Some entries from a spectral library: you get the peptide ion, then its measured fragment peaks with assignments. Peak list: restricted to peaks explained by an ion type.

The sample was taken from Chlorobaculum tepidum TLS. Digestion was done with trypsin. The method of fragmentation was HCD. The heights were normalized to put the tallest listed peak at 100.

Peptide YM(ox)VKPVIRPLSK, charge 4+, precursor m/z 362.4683
183.149 21 int PL-CO
197.128 31 int PV
211.144 15 int PL
216.134 17 y(2)-H2O
228.170 20 int VK
234.145 41 y(2)
247.109 26 b(2)-CH4SO
270.192 10 int IR
298.177 10 int PLS
311.106 41 b(2)
321.703 10 y(11)++++
357.237 15 y(6)++
369.261 15 int VIR
406.772 23 y(7)++
428.600 7 y(11)+++
444.282 27 y(4)
446.293 9 y(8)-H2O++
455.298 72 y(8)++
466.314 28 int PVIR
480.330 16 int IRPL
510.832 10 y(9)-NH3++
519.345 14 y(9)++
583.358 10 y(5)-NH3
600.383 28 y(5)
676.451 24 int PVIRPL
695.457 13 y(6)-H2O
713.467 100 y(6)
794.522 11 y(7)-H2O
795.511 7 y(7)-NH3
812.535 64 y(7)
892.567 10 y(8)-NH3
909.588 72 y(8)
Chance of being right: 99%

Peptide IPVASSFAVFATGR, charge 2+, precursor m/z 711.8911
183.149 13 a(2)
197.128 28 int PV
211.144 26 b(2)
219.112 3 int FA
232.141 2 y(2)
268.166 22 int PVA
310.213 5 b(3)
353.255 4 a(4)
355.198 5 int PVAS
381.251 7 b(4)
404.225 6 y(4)
537.305 3 b(6)-H2O
551.294 16 y(5)
650.362 12 y(6)
655.348 11 y(13)++
721.400 21 y(7)
868.466 20 y(8)
955.499 30 y(9)
1024.514 3 y(10)-H2O
1042.532 61 y(10)
1095.550 5 y(11)-H2O
1113.568 100 y(11)
1212.637 41 y(12)
1309.689 11 y(13)
Chance of being right: 99%